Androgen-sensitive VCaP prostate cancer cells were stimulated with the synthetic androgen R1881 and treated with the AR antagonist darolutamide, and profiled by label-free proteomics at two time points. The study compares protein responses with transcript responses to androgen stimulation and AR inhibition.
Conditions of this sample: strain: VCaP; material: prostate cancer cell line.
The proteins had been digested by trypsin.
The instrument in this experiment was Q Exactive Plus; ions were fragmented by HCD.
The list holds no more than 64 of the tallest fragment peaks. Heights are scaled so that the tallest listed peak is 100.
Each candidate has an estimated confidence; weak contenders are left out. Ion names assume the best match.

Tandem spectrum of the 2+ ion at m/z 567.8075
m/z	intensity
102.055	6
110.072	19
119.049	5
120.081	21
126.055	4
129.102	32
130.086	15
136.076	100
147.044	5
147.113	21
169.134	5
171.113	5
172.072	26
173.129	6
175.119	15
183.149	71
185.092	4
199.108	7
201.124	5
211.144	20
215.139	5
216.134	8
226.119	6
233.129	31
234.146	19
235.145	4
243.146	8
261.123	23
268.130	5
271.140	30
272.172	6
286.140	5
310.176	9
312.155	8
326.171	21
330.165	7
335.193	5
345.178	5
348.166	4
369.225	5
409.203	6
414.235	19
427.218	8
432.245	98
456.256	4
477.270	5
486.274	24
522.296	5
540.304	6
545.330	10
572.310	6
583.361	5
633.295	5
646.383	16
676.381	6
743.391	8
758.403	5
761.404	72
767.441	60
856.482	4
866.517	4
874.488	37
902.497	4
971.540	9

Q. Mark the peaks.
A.
| m/z | ion |
|---|---|
| 147.113 | y1 +K |
| 234.146 | y2 +S |
| 335.193 | y3 +T |
| 432.245 | y4 +P |
| 545.330 | y5 +L |
| 646.383 | y6 +T |
| 761.404 | y7 +D |
| 874.488 | y8 +I |
| 971.540 | y9 +P |
| 486.274 | y9²⁺ |
| 261.123 | b2 +YP |
| 129.102 | y1-H2O |
| 130.086 | y1-NH3 |
| 216.134 | y2-H2O |
| 414.235 | y4-H2O |
| 743.391 | y7-H2O |
| 856.482 | y8-H2O |
| 477.270 | y9-H2O²⁺ |
| 233.129 | a2 |
| 171.113 | PT-CO internal |
| 183.149 | PI-CO internal |
| 199.108 | PT internal |
| 211.144 | PI internal |
| 215.139 | TL internal |
| 268.130 | PTS-H2O internal |
| 286.140 | PTS internal |
| 312.155 | IDT-H2O internal |
| 326.171 | PID internal |
| 330.165 | IDT internal |
| 427.218 | PIDT internal |
| 540.304 | PIDTL internal |
| 136.076 | Y immonium |

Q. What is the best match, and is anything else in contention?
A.
* YPIDTLPTSK	99%

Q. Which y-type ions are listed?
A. y1, y2, y3, y4, y5, y6, y7, y8 and y9.

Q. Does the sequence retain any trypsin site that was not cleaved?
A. The peptide contains none.

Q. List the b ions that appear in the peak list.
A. b2.

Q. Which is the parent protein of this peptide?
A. Lysocardiolipin acyltransferase 1 (LCLAT1, Q6UWP7), residues 288 to 297.